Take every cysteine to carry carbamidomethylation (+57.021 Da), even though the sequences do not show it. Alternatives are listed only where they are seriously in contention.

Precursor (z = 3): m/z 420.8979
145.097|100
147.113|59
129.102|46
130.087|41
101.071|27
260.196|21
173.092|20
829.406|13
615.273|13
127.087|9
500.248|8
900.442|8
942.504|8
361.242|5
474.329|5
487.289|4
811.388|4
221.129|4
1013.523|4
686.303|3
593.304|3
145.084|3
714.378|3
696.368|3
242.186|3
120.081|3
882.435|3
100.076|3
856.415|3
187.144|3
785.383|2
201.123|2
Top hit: TADLRDDITLK
Match probability: 0.99
Also possible: none
Modifications: none
Chemical formula: C53H93N15O20
Calculated mass: 1259.6721 Da
Backbone bonds with an ion: 6 of 10
Measured neutral mass: 1259.672 Da
Labelled peaks: [(129.102, "y1-H2O"), (130.087, "y1-NH3"), (145.097, "a2"), (147.113, "y1"), (173.092, "b2"), (242.186, "y2-H2O"), (260.196, "y2"), (361.242, "y3"), (474.329, "y4"), (487.289, "y8++"), (500.248, "DLRD internal"), (882.435, "b8-H2O"), (900.442, "b8")]

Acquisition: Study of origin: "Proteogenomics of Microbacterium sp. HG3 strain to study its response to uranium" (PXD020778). The sample was sourced from Microbacterium sp. Sample details: strain: HG3. Protease used: trypsin. MS/MS acquired on Q Exactive HF.